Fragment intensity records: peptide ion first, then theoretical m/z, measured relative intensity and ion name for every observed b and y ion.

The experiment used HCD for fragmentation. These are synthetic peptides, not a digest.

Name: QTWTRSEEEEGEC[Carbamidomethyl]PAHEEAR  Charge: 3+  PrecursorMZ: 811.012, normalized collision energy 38
```
[175.119, 15] <y1>
[230.114, 4] <b2>
[246.156, 31] <y2>
[321.154, 26] <y5^2>
[356.672, 3] <y6^2>
[375.199, 13] <y3>
[405.199, 28] <y7^2>
[485.214, 13] <y8^2>
[504.241, 25] <y4>
[641.300, 37] <y5>
[712.337, 21] <y6>
[809.390, 100] <y7>
[889.416, 3] <b7>
[969.421, 25] <y8>
[1098.463, 5] <y9>
[1101.461, 9] <y18^2>
[1147.501, 5] <b9>
[1151.985, 4] <y19^2>
[1155.485, 12] <y10>
[1276.544, 4] <b10>
[1333.566, 3] <b11>
[1462.608, 4] <b12>
```

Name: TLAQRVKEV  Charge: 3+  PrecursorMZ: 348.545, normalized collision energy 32
```
[118.086, 61] <y1>
[215.139, 29] <b2>
[247.129, 8] <y2>
[286.176, 5] <b3>
[375.224, 26] <y3>
[379.730, 20] <y6^2>
[399.253, 5] <b7^2>
[415.248, 100] <y7^2>
[471.790, 15] <y8^2>
[474.292, 7] <y4>
[630.393, 50] <y5>
[758.452, 86] <y6>
[797.499, 8] <b7>
[829.489, 81] <y7>
```

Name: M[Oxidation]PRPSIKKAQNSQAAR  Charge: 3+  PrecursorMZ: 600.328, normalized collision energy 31
```
[175.119, 21] <y1>
[445.252, 10] <y4>
[477.781, 43] <b8^2>
[487.262, 52] <y9^2>
[513.300, 42] <b9^2>
[532.284, 25] <y5>
[551.310, 13] <y10^2>
[577.329, 20] <b10^2>
[646.327, 49] <y6>
[698.365, 28] <b6>
[699.894, 13] <y13^2>
[774.385, 52] <y7>
[812.933, 15] <b15^2>
[826.460, 49] <b7>
[845.422, 100] <y8>
[973.517, 21] <y9>
```